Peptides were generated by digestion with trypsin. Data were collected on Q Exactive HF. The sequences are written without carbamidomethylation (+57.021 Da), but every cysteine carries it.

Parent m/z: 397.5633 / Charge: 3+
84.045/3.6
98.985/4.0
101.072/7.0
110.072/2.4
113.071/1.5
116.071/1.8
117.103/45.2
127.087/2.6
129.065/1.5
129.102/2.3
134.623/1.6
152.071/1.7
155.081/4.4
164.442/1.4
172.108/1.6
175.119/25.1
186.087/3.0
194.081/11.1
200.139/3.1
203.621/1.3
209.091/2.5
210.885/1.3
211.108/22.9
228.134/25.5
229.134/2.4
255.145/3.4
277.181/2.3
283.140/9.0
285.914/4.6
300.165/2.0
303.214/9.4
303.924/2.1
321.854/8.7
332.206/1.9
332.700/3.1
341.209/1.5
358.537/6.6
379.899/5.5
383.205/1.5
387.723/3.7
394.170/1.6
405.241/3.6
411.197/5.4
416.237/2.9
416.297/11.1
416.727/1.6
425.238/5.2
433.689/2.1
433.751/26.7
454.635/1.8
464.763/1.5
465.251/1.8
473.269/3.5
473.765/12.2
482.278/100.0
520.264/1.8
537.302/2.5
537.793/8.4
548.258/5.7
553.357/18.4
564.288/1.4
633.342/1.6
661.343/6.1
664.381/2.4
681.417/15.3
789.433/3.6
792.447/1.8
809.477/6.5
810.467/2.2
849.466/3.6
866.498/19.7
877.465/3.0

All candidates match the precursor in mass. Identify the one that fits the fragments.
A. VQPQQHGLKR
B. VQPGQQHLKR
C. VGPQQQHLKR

Pick B, VQPGQQHLKR. For the b and y ions, the match counts are 7 for A, 13 for B and 9 for C.

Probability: 0.99
What each peak is:
175.12: y1
303.21: y2
416.30: y3
553.36: y4
277.18: y4++
681.42: y5
341.21: y5++
809.48: y6
405.24: y6++
866.50: y7
433.75: y7++
482.28: y8++
321.85: y8+++
228.13: b2
664.38: y5-NH3
332.70: y5-NH3++
792.45: y6-NH3
849.47: y7-NH3
425.24: y7-NH3++
473.77: y8-NH3++
537.79: y9-NH3++
211.11: b2-NH3
200.14: a2
127.09: internal PG-CO
155.08: internal PG
186.09: internal GQ
283.14: internal QPG
411.20: internal QPGQ
548.26: internal PGQQH
661.34: internal PGQQHL
84.05: immonium Q-NH3
101.07: immonium Q
110.07: immonium H